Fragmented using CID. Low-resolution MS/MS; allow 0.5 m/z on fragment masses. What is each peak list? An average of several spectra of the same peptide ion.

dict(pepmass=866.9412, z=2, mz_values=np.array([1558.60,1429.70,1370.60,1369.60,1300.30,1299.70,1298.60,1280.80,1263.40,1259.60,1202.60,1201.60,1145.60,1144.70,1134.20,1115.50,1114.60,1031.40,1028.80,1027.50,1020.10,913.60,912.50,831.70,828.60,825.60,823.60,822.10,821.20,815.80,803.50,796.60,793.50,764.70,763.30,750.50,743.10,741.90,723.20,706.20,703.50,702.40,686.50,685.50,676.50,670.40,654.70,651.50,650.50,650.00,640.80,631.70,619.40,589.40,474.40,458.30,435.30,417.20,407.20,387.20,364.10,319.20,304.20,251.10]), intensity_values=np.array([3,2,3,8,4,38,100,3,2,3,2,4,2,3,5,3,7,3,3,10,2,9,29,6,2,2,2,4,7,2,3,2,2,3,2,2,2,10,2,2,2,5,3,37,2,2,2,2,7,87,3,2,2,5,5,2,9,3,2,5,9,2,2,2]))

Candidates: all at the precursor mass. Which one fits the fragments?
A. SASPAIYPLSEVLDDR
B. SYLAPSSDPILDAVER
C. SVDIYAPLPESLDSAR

The answer is B. Matched b and y ions per candidate: 2 for A, 26 for B and 2 for C.

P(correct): 0.99
Peak annotations:
- y2, 304.20
- y4, 474.40
- y5, 589.40
- y6, 702.40
- y8, 912.50
- y9, 1027.50
- y10, 1114.60
- y11, 1201.60
- y12, 1298.60
- y12++, 650.00
- y13, 1369.60
- y13++, 685.50
- y14++, 741.90
- b2, 251.10
- b3, 364.10
- b4, 435.30
- b7, 706.20
- b8, 821.20
- b10, 1031.40
- b11, 1144.70
- b12, 1259.60
- b14, 1429.70
- b15, 1558.60
- b4-H2O, 417.20
- b8-H2O, 803.50
- a4, 407.20
- y6 isotope, 703.50
- b8 isotope, 822.10
- y8 isotope, 913.60
- y10 isotope, 1115.50
- b11 isotope, 1145.60
- y11 isotope, 1202.60
- y12 isotope, 1299.70
- y13 isotope, 1370.60